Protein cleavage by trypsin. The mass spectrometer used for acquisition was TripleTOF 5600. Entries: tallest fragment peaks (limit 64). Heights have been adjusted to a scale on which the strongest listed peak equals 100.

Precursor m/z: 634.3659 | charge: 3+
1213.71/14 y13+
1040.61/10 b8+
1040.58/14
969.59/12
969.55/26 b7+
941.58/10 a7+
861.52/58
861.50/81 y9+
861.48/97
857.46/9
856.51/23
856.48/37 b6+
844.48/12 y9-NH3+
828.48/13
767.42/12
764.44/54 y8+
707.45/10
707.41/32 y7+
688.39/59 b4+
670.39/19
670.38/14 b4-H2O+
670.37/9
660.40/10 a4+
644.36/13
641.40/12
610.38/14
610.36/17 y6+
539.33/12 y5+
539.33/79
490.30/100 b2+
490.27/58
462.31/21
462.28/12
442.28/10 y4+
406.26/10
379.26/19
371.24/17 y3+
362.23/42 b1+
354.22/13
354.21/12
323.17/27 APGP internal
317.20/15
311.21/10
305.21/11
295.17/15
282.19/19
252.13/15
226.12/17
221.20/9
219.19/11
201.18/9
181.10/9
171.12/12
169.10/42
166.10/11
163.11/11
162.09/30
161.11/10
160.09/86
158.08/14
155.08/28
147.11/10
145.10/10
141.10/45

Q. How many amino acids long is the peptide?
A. The peptide has 17 residues.

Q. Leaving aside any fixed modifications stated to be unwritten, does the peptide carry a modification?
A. Yes, it bears an iTRAQ 8-plex tag on the N-terminus.

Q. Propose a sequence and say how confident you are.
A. (+304.21)-GQPTPALAPGPAPAPVR
Confidence: 99%
Alternatives: n/a